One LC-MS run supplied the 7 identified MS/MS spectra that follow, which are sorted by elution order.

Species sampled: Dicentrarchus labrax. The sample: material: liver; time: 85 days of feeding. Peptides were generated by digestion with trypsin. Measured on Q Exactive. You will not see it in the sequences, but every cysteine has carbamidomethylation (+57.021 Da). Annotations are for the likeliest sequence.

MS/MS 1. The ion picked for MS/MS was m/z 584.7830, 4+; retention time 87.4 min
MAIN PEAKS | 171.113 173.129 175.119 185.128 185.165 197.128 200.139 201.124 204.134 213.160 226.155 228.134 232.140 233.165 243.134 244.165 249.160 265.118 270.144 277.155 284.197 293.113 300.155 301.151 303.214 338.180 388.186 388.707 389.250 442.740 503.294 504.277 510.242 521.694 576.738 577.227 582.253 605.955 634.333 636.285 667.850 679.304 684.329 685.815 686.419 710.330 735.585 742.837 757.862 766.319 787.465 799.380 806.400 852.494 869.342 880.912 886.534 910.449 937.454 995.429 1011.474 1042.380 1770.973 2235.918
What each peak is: b2+ (171.11) | y1+ (175.12) | b3+ (300.16) | y5-H2O++ (301.15) | y3+ (389.25) | y4+ (504.28) | y8++ (510.24) | y10++ (636.29) | y11++ (685.82) | y12++ (742.84) | y13++ (799.38) | y14++ (880.91) | y15++ (937.45)
ID: GLEYLYLNVHDEDRDDLTR
Estimated probability: 0.99
Intensity explained: 26%
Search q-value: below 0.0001

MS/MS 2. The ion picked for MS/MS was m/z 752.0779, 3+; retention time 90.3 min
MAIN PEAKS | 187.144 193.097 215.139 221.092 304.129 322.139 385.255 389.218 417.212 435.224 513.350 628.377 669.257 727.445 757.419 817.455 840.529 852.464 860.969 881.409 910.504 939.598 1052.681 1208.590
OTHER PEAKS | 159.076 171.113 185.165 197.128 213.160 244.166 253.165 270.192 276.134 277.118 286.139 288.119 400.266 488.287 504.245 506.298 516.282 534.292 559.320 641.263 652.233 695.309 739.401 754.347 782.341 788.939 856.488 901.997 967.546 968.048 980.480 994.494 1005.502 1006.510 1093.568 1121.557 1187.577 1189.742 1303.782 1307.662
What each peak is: int GT (159.08) | int LV-CO (185.17) | int TL-CO (187.14) | a2+ (193.10) | int TL-H2O (197.13) | int LV (213.16) | int TL (215.14) | b2+ (221.09) | y2+ (244.17) | int LR (270.19) | b3-H2O+ (304.13) | b3+ (322.14) | y3+ (400.27) | b4-H2O+ (417.21) | b4+ (435.22) | a5+ (506.30) | y4+ (513.35) | b5-H2O+ (516.28) | b5+ (534.29) | y5+ (628.38) | y6+ (727.45) | y14++ (788.94) | y15++ (817.46) | y7+ (840.53) | y16-NH3++ (852.46) | y16++ (860.97) | y17-NH3++ (902.00) | y17++ (910.50) | y8+ (939.60) | y9+ (1052.68) | y10+ (1189.74) | y11+ (1303.78)
ID: GYTLVSGGTDNHLVLVDLRPK
Estimated probability: 0.99
Intensity explained: 72%
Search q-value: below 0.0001

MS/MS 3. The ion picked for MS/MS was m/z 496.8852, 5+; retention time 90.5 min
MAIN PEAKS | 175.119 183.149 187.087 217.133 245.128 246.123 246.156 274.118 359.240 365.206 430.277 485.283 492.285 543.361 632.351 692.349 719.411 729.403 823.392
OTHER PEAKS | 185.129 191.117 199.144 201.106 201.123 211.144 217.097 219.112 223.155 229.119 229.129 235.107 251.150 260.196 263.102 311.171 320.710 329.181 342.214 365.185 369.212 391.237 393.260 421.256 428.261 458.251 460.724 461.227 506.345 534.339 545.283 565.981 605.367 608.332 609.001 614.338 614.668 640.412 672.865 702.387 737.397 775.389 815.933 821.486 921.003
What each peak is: y1+ (175.12) | y2-NH3+ (229.13) | y2+ (246.16) | y6++ (320.71) | y3-NH3+ (342.21) | y3+ (359.24) | int PLGT (369.21) | a4+ (393.26) | b4+ (421.26) | y4+ (430.28) | a5+ (506.35) | b5+ (534.34) | y5+ (543.36) | b18+++ (614.34) | b18+++ isotope (614.67) | y6+ (640.41) | b12++ (672.87) | b8+ (821.49) | b18++ (921.00)
ID: LGIHISLSHEKEPLGTAGPLALAR
Estimated probability: 0.90
Intensity explained: 41%
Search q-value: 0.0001

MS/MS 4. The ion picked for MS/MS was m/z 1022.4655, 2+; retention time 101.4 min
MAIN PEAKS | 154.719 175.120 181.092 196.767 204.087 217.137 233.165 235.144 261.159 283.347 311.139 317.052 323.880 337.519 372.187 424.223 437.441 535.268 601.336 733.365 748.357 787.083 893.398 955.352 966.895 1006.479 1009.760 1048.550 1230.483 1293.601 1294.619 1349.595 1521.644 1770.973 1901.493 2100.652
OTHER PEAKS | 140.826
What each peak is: y1+ (175.12) | a2+ (233.17) | b2+ (261.16) | int FY (311.14) | b3+ (424.22) | y4+ (535.27) | y6+ (733.37) | y7+ (893.40) | y8+ (1006.48) | y12+ (1349.60) | y14+ (1521.64)
ID: IFYVGDGGNDLCPTSCLR
Estimated probability: 0.99
Intensity explained: 58%
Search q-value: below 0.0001

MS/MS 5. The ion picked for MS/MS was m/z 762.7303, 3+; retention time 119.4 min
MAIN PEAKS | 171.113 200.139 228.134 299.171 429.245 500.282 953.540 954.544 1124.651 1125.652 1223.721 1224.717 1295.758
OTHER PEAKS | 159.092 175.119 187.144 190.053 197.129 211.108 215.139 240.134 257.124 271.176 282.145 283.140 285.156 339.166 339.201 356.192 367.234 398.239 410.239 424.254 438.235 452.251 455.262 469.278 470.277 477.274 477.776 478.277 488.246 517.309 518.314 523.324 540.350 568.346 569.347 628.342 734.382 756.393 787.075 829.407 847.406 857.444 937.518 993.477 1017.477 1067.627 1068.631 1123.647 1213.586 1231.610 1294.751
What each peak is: b2+ (171.11) | y4+ (429.25) | y5+ (500.28) | y6+ (628.34) | y7+ (756.39) | b8+ (829.41) | y8+ (857.44) | y9+ (1017.48) | y11+ (1231.61)
ID: AVTDSINQLITLCTQQAPGQK
Estimated probability: 0.90
Intensity explained: 14%
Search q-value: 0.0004

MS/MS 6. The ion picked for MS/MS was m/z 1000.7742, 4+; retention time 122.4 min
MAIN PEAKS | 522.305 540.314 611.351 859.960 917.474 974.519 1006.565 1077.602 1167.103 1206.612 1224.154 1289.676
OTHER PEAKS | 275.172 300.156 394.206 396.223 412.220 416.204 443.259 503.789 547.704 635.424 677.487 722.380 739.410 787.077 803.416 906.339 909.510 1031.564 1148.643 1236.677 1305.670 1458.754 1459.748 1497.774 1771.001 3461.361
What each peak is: y2+ (275.17) | int ALD (300.16) | int QAPP (394.21) | int PAVQ (396.22) | y4+ (443.26) | y10++ (503.79) | y5+ (540.31) | y6+ (611.35) | b6+ (635.42) | y7-NH3+ (722.38) | y7+ (739.41) | b16++ (803.42) | b17++ (859.96) | y9+ (909.51) | b18++ (917.47) | y10+ (1006.57) | y11+ (1077.60) | y12+ (1148.64) | b23++ (1167.10) | y14-NH3+ (1305.67) | b30++ (1497.77)
ID: KLPAPKPEPTMGTGEALDILTGDLMTSSAAPAVQAPPAQK
Estimated probability: 0.90
Intensity explained: 73%
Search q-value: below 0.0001

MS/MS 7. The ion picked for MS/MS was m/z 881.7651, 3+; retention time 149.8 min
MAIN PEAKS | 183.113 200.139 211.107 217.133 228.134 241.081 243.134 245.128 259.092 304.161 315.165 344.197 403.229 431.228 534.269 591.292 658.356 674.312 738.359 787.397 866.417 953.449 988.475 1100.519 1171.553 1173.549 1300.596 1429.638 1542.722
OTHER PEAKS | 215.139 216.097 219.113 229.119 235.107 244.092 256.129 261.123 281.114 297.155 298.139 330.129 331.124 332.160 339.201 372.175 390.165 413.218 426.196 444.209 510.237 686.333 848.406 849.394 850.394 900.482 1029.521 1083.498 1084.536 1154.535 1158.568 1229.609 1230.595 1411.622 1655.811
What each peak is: a2+ (200.14) | b2-NH3+ (211.11) | int EL-CO (215.14) | int SQ (216.10) | int PF-CO (217.13) | int AF (219.11) | b2+ (228.13) | int VE (229.12) | int FS (235.11) | int EE-H2O (241.08) | int EL (243.13) | int NE (244.09) | int PF (245.13) | int EE (259.09) | b3-H2O+ (297.16) | b3-NH3+ (298.14) | y2+ (304.16) | b3+ (315.17) | int EEA (330.13) | int SNE (331.12) | int SPF (332.16) | int PFV (344.20) | int LEE (372.18) | y3+ (403.23) | int SPFV (431.23) | int SNEL (444.21) | int FSQF (510.24) | y4+ (534.27) | y5+ (591.29) | b6+ (658.36) | int PFVSNE (674.31) | y6+ (738.36) | y7-H2O+ (848.41) | y7-NH3+ (849.39) | y7+ (866.42) | y8+ (953.45) | b9+ (988.48) | y9-NH3+ (1083.50) | b10-NH3+ (1084.54) | y9+ (1100.52) | y10-NH3+ (1154.54) | y10+ (1171.55) | y11+ (1300.60) | y12-H2O+ (1411.62) | y12+ (1429.64) | y13+ (1542.72) | y14+ (1655.81)
ID: NLSPFVSNELLEEAFSQFGMVER
Estimated probability: 0.99
Intensity explained: 89%
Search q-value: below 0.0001